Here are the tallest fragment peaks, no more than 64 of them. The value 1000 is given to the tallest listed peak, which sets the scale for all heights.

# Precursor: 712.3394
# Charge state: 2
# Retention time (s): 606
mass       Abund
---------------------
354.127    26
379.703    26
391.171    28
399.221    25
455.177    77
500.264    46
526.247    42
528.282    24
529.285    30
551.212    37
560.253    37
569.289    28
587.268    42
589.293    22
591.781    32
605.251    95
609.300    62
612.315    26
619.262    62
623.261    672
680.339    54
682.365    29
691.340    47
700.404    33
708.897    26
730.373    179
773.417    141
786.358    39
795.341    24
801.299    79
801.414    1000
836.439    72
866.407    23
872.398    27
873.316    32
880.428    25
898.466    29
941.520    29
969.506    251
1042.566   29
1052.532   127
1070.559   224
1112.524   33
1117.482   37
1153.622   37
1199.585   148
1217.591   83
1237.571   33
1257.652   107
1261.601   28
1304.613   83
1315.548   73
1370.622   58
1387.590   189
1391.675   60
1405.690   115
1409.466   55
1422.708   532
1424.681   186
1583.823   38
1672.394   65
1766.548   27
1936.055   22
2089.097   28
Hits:
* SVGRQTTAPATM[Oxidation]ST: 0.99
Modifications: oxidation on M12 | Calculated mass: 1422.6773 Da | Error: -9.2 ppm | Bonds covered: 10 of 13 | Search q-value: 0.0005 | From protein: Calcium/calmodulin-dependent protein kinase type II subunit beta (Camk2b, P08413) | Position in protein: 315-328 | Stretches of unproven order: S1-V2, G3-Q5
Matched peaks:
m/z 354.127: y3
m/z 455.177: y4
m/z 623.261: y6
m/z 795.341: y8
m/z 1237.571: y12
m/z 528.282: b5
m/z 730.373: b7
m/z 801.414: b8
m/z 898.466: b9
m/z 969.506: b10
m/z 1070.559: b11
m/z 1217.591: b12
m/z 609.300: b12^2
m/z 1304.613: b13
m/z 605.251: y6-H2O
m/z 612.315: b6-NH3
m/z 880.428: b9-H2O
m/z 1052.532: b11-H2O
m/z 1199.585: b12-H2O
m/z 773.417: a8
m/z 941.520: a10
m/z 1042.566: a11
m/z 680.339: precursor-CH4SO^2

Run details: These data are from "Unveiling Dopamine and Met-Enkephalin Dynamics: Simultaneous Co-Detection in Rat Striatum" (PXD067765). The sample originates from Rattus norvegicus. Fast-scan cyclic voltammetry at carbon microelectrodes was used to co-detect dopamine and met-enkephalin release in rat striatal slices under electrical stimulation of varying parameters. Peptides released from slices were captured on C18 microbeads and analysed by mass spectrometry to validate the enkephalin signals. Experimental condition: material: striatal slice releasate; extract: C18 microbead capture. Enzyme: none (no digestion step). The peptides were measured on timsTOF Pro 2.